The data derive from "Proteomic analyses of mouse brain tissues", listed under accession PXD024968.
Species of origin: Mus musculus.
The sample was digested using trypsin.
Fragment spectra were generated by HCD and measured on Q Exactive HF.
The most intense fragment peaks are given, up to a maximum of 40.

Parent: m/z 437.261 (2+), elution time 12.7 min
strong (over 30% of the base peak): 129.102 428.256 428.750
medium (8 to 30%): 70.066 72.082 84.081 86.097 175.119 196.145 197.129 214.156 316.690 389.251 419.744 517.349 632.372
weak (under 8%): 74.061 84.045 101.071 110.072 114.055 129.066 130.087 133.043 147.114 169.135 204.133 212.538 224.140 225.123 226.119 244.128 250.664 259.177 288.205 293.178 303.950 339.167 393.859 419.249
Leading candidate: QIDKTLR [secure]
Calculated monoisotopic mass: 872.5080 Da | Intensity explained: 70% | Protein: Titin (Ttn, A2ASS6) | Precursor neutral mass: 872.507 Da
Annotation: 74.061 [imm(T)]; 84.045 [imm(Q-NH3)]; 84.081 [imm(K-NH3)]; 86.097 [imm(L/I)]; 101.071 [a(1)]; 175.119 [y(1)]; 214.156 [a(2)]; 224.140 [b(2)-H2O]; 225.123 [b(2)-NH3]; 244.128 [internal DK]; 250.664 [y(4)-NH3++]; 259.177 [y(4)++]; 288.205 [y(2)]; 316.690 [y(5)++]; 339.167 [b(3)-H2O]; 389.251 [y(3)]; 428.256 [prec-H2O++]; 428.750 [prec-NH3++]; 517.349 [y(4)]; 632.372 [y(5)]